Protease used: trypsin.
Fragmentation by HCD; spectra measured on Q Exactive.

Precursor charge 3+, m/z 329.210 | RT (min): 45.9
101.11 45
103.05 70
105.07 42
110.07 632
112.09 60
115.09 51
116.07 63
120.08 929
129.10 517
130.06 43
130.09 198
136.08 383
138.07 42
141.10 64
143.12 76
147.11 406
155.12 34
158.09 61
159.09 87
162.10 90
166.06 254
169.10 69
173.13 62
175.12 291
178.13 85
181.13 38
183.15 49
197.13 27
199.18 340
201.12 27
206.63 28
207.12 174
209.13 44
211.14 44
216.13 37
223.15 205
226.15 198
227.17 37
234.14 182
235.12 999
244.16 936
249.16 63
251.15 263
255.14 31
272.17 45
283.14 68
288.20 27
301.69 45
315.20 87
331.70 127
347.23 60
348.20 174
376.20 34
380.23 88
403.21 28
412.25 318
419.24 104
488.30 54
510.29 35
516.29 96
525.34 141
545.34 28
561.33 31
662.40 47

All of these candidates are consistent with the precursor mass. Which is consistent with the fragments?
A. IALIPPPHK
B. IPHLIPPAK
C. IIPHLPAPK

Option: C; peptide: IIPHLPAPK.

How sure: 0.99
Marked peaks:
  101.11 immonium K
  110.07 immonium H
  129.10 y1-18
  130.09 y1-17
  147.11 y1
  199.18 a2
  206.63 y4(2+)
  226.15 y2-18
  227.17 b2
  244.16 y2
  315.20 y3
  331.70 y6(2+)
  348.20 internal IPH
  380.23 y7(2+)
  412.25 y4
  419.24 internal HLPA
  516.29 internal PHLPA
  525.34 y5
  662.40 y6